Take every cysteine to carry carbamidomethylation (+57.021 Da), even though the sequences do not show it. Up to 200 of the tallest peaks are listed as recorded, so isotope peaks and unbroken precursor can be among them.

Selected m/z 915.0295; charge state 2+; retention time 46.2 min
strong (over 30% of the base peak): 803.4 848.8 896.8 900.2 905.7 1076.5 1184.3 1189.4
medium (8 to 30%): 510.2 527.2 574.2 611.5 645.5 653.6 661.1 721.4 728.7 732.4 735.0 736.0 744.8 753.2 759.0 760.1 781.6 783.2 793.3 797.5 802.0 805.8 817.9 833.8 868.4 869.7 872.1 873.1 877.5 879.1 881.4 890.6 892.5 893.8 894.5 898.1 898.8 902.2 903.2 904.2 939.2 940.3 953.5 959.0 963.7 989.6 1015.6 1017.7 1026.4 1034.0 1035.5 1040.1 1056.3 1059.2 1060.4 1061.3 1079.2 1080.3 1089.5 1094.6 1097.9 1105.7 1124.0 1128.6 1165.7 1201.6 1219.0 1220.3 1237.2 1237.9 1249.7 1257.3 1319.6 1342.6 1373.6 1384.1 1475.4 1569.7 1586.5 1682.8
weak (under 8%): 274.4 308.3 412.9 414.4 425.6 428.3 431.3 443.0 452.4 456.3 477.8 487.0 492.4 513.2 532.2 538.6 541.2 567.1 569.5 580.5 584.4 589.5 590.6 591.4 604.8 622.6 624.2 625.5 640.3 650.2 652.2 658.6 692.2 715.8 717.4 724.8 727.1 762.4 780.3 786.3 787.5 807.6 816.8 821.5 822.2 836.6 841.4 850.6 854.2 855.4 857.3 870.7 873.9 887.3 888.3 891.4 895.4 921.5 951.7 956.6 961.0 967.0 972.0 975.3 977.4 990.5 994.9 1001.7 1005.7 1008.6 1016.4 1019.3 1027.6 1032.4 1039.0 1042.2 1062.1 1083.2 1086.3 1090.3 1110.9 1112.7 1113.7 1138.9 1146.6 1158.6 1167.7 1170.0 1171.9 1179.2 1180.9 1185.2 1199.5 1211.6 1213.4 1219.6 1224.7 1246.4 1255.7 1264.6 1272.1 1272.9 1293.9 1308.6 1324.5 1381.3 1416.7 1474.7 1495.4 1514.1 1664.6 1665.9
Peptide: QLITAIIGESASASNLLK, high
Modifications: none
Formula: C80H141N21O27
Bonds covered: 12 of 17
From protein: Transcriptional attenuator, cell envelope-related, LytR family (lp_1000, F9UMI5)
Taxon: Lactiplantibacillus plantarum
Precursor neutral mass: 1828.044 Da
Residues whose order the peaks leave open: Q1-I3, G8-S10, N15-L16
Explained peaks: y(5) = 574.2; y(6) = 645.5; y(7) = 732.4; y(8) = 803.4; y(11) = 1076.5; y(12) = 1189.4; y(14) = 1373.6; y(15) = 1474.7; b(4) = 456.3; b(5) = 527.2; b(6) = 640.3; b(7) = 753.2; b(10) = 1026.4; b(12) = 1184.3; b(14) = 1342.6; b(16) = 1569.7; b(17) = 1682.8; b(8)-NH3 = 793.3; b(5)-NH3 or y(10)²⁺ = 510.2; p-H2O²⁺ = 905.7; b(12) M+1 = 1185.2

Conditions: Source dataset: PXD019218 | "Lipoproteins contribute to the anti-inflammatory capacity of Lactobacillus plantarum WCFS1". organism=Lactiplantibacillus plantarum WCFS1. Sample conditions: strain: WCFS1; material: culture supernatant proteins; medium: chemically defined medium; extract: TCA precipitation, SDS-PAGE gel slices; genotype: lgt deletion mutant; fraction: gel slice 5. The enzyme used for digestion was trypsin. The mass spectrometer used was LTQ Orbitrap, with CID as the fragmentation method. Low-resolution MS/MS; allow 0.5 m/z on fragment masses.